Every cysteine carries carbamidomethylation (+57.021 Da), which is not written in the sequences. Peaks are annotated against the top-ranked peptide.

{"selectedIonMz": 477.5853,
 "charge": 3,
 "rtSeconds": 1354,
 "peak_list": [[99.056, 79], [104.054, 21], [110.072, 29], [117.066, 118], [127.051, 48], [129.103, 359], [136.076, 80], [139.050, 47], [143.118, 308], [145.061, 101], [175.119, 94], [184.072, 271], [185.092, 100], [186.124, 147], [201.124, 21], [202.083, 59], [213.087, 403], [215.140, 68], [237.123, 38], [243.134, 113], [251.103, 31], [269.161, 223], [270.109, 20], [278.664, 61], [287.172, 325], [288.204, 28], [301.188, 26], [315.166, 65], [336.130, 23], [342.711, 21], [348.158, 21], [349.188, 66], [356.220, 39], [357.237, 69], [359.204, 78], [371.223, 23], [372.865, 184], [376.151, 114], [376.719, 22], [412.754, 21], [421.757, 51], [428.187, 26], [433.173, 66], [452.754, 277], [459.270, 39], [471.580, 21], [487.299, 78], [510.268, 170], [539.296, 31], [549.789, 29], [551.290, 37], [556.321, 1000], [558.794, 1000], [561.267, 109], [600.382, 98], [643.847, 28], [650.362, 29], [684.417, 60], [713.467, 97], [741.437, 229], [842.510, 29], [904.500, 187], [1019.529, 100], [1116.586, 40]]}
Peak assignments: y1+ +R (175.119) | y2+ +I (288.204) | y4+ +GN (459.270) | y5+ +P (556.321) | y5++ (278.664) | y6+ +K (684.417) | y6++ (342.711) | y7+ +G (741.437) | y7++ (371.223) | y8+ +Y (904.500) | y8++ (452.754) | y9+ +D (1019.529) | y9++ (510.268) | y10+ +P (1116.586) | y10++ (558.794) | y12++ +GI (643.847) | b2+ +GS (145.061) | b3+ +G (202.083) | b4+ +I (315.166) | y5-NH3+ (539.296) | y10-H2O++ (549.789) | b2-H2O+ (127.051) | b3-H2O+ (184.072) | a2+ (117.066) | a4+ (287.172) | parent-H2O+++ (471.580) | int. PD-CO (185.092) | int. GK (186.124) | int. PD (213.087) | int. YGK (349.188) | int. PDY (376.151) | int. PDYG (433.173) | int. PDYGK (561.267) | immonium Y (136.076)
Top hit: GSGIPDYGKPGNIR (confidence 0.99)
Modifications: none
Molecular formula: C62H99N19O20
Precursor error: +1.9 ppm
Bonds covered: 11 of 13
Stretches of unproven order: G1-S2, G11-N12
Looks chimeric with: LEILKPSR (2+, m/z 478.30): b2+ (243.134) | b3+ (356.220) | y3+ (359.204) | y4+ (487.299) | y5+ (600.382) | y6+ (713.467) | y7+ (842.510)

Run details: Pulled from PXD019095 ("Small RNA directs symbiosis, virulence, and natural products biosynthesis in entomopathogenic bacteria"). Source species: Photorhabdus laumondii. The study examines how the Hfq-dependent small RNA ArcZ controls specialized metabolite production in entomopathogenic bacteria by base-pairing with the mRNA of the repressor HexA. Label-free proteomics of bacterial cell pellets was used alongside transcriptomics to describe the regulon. Proteins were proteolysed with trypsin. Run on Q Exactive.